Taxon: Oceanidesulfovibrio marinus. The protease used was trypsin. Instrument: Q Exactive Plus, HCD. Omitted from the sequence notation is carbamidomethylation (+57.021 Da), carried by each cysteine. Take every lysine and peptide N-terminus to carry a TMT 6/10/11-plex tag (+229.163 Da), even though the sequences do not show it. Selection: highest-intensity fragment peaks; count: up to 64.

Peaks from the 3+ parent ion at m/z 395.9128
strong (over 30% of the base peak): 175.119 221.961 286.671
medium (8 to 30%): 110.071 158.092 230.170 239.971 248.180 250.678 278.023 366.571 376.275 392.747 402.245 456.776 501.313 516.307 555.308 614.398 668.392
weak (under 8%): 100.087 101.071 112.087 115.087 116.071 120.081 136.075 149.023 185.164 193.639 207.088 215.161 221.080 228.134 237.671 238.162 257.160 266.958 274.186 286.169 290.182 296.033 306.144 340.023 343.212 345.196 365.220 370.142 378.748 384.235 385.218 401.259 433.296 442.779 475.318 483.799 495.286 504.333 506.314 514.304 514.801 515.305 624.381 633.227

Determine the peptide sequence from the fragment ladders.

With a charge of 3+, the precursor at m/z 395.9128 amounts to 1184.717 Da as a neutral molecule.

y ladder (C-terminus first), start = water + proton (19.018):
y1 175.119: +156.101 = R
y2 274.186: +99.067 = V
y3 402.245: +128.059 = Q
y4 501.313: +99.068 = V
y5 614.398: +113.085 = L/I
Interval from the last y ion to the full peptide (MH+): 571.33 = maybe R + W, after taking off the terminal +229.16; order not shown

From these steps alone: <571.33>LVQVR. L = Leu or Ile.

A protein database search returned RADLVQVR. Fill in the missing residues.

- [+229.1629]-RAD: calculated 571.328, observed 571.33
The whole peptide comes to 1184.719 Da, against 1184.717 measured.

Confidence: very high, 99%
Matched peaks:
  101.071 Q immonium
  112.087 R-NH3 immonium
  158.092 y1-NH3
  175.119 y1
  193.639 b1²⁺
  228.134 int VQ
  230.170 whole tag
  257.160 y2-NH3
  274.186 y2
  286.671 b3²⁺
  343.212 b4²⁺
  384.235 b5-NH3²⁺
  385.218 y3-NH3
  392.747 b5²⁺
  402.245 y3
  456.776 b6²⁺
  501.313 y4
  506.314 b7²⁺
  555.308 b3-NH3
  614.398 y5
  668.392 b4-NH3